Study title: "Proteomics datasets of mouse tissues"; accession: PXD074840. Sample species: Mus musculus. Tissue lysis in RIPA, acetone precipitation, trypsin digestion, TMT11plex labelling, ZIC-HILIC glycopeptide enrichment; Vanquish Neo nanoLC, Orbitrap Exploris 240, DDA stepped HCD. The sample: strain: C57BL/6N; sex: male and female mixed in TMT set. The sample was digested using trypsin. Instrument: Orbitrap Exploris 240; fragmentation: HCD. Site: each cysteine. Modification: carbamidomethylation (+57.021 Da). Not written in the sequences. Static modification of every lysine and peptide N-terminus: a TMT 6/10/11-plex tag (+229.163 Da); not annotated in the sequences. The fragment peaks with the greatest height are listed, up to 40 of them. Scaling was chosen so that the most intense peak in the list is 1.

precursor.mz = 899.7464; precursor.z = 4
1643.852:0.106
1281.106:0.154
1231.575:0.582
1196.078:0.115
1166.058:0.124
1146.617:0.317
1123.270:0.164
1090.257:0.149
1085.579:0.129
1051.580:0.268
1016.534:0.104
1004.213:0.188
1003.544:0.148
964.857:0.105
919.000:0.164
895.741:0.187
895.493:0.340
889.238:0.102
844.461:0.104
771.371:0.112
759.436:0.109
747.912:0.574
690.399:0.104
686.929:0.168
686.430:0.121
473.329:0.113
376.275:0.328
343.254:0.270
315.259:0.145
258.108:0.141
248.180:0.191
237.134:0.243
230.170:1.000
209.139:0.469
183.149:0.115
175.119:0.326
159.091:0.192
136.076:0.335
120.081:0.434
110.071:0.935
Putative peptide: LQFSTSKEDVGANMEEIKEALIQATR
Posterior probability: 0.60
Other possibilities: none in contention
Neutral mass: 3594.956 Da
Peak assignments: 175.12 = y1, 686.43 = y10^2, 1051.58 = y17^2, 343.25 = b1, 690.40 = b8^2, 747.91 = b9^2, 1003.54 = b21^3, 315.26 = a1, 895.49 = parent-17^4, 120.08 = Imm-F, 230.17 = cleaved tag, 686.93 = y10^2 M+1, 895.74 = parent-17^4 M+1